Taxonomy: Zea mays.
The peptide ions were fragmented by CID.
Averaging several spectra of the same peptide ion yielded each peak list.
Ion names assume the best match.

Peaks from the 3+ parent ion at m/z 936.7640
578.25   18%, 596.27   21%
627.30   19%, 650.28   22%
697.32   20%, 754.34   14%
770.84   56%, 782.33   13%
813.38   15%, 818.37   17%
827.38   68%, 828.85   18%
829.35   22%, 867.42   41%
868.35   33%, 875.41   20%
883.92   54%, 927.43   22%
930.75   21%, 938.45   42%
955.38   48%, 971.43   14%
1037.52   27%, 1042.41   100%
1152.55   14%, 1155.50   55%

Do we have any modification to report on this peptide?
Yes. To report: deamidation on N14 and carbamidomethylation on C24.

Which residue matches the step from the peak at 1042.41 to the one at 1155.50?
The gap comes to 113.09. The residue that fits is leucine or isoleucine (L/I), residue mass 113.08.

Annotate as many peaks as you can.
m/z 578.25: y10(2+)
m/z 596.27: b6
m/z 627.30: b13(2+)
m/z 650.28: y5
m/z 697.32: b7
m/z 754.34: b8
m/z 770.84: b16(2+)
m/z 818.37: b17-H2O(2+)
m/z 827.38: b17(2+)
m/z 828.85: y15(2+)
m/z 829.35: y15(2+)+i
m/z 867.42: b9
m/z 868.35: y7
m/z 875.41: b18-NH3(2+)
m/z 883.92: b18(2+)
m/z 927.43: b19(2+)
m/z 930.75: p-H2O(3+)
m/z 938.45: b10
m/z 955.38: y8
m/z 1037.52: b11
m/z 1042.41: y9
m/z 1152.55: b12
m/z 1155.50: y10

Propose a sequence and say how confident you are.
GHSSQVTGLAVDTN(+0.98)GDIISSSMDC(+57.02)TVR
Confidence: secure